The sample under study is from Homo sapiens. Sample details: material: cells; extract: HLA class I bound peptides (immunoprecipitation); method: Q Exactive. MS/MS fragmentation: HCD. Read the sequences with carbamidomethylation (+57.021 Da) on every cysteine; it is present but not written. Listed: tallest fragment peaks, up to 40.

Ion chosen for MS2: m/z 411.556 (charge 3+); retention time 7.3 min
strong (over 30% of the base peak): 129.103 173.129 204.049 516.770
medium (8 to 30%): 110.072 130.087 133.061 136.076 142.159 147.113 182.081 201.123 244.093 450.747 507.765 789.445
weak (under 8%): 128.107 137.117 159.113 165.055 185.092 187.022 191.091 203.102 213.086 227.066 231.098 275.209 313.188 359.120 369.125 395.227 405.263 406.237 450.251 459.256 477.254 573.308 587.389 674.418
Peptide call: SLDQDSPSKKK
Posterior probability: 0.99
Modified residues: none; Protein match: Bridge-like lipid transfer protein family member 1 (BLTP1, Q2LD37); Species: Homo sapiens; Order not shown by the fragments: P7-K9
Explained peaks: 173.129 = a2, 516.770 = y9 2+, 129.103 = y1-H2O, 201.123 = b2, 450.747 = y8-NH3 2+, 789.445 = y7, 147.113 = y1, 507.765 = y9-H2O 2+, 244.093 = internal DQ, 130.087 = y1-NH3, 674.418 = y6, 587.389 = y5, 450.251 = y8-H2O 2+, 459.256 = y8 2+, 313.188 = internal PSK, 359.120 = internal DQD, 185.092 = internal SP, 395.227 = y7 2+, 573.308 = y10 2+, 275.209 = y2